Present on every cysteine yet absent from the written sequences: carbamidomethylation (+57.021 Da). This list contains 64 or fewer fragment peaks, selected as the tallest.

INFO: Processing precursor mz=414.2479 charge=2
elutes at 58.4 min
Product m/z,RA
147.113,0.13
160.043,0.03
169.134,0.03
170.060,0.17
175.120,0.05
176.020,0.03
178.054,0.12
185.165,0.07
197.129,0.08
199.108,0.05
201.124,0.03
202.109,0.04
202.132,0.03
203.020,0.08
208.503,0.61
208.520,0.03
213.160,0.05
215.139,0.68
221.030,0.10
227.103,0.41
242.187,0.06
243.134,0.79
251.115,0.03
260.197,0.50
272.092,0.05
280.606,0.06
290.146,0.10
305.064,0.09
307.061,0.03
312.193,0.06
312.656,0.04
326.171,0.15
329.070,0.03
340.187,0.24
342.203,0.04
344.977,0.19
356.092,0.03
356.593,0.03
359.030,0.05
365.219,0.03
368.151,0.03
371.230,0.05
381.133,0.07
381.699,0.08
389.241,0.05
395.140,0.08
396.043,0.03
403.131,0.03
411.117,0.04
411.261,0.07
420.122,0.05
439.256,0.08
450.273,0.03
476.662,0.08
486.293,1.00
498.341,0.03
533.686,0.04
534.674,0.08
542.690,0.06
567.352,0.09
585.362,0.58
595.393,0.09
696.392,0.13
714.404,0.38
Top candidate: IEVPEIK (confidence 99%)
Modifications: none
Calculated monoisotopic mass: 826.4800 Da
Precursor error: +1.5 ppm
Explained intensity: 65%
Bond coverage: 6 of 6
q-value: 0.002
Termini: one end was not made by the enzyme
Order not shown by the fragments: none
Assigned peaks:
* 147.113 = y1
* 260.197 = y2
* 389.241 = y3
* 486.293 = y4
* 585.362 = y5
* 714.404 = y6
* 243.134 = b2
* 342.203 = b3
* 439.256 = b4
* 242.187 = y2-H2O
* 371.230 = y3-H2O
* 567.352 = y5-H2O
* 696.392 = y6-H2O
* 215.139 = a2
* 411.261 = a4
* 169.134 = int. VP-CO
* 197.129 = int. VP
* 199.108 = int. PE-CO
* 227.103 = int. PE
* 326.171 = int. EVP
* 340.187 = int. PEI

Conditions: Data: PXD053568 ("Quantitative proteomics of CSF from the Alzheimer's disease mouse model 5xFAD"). The sample material stems from Mus musculus. Recorded for this sample: material: cerebrospinal fluid. Enzyme: trypsin. Acquisition details: instrument Q Exactive HF, fragmentation HCD.